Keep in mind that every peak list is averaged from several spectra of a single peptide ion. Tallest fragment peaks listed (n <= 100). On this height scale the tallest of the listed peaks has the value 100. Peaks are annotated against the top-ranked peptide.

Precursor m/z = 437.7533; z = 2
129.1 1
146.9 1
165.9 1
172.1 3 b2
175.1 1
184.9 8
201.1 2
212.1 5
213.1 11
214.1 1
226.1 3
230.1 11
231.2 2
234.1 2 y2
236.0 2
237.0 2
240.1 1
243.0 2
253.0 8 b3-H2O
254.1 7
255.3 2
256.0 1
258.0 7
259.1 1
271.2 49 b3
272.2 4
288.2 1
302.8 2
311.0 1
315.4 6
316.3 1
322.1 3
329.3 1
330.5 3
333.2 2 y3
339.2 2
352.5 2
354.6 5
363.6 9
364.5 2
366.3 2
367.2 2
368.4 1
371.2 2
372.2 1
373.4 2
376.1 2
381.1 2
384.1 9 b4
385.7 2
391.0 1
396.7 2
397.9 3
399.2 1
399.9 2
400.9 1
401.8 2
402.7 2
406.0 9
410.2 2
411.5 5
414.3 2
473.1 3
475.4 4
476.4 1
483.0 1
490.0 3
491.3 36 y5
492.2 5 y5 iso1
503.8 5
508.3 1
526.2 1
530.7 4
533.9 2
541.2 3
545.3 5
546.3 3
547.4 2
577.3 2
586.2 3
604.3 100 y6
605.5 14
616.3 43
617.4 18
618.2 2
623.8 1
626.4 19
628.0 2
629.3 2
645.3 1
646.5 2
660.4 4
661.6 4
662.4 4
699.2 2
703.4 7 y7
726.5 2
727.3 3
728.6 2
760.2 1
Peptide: NGVLGTVSK, probability 99%
Elemental formula: C37H67N11O13 | Intensity explained: 40% | Cleavages seen: 5 of 8 | Organism: Schizosaccharomyces pombe

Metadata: Sample: Schizosaccharomyces pombe. The technique used to fragment the peptides was CID. Expect fragment mass errors of up to 0.5 m/z.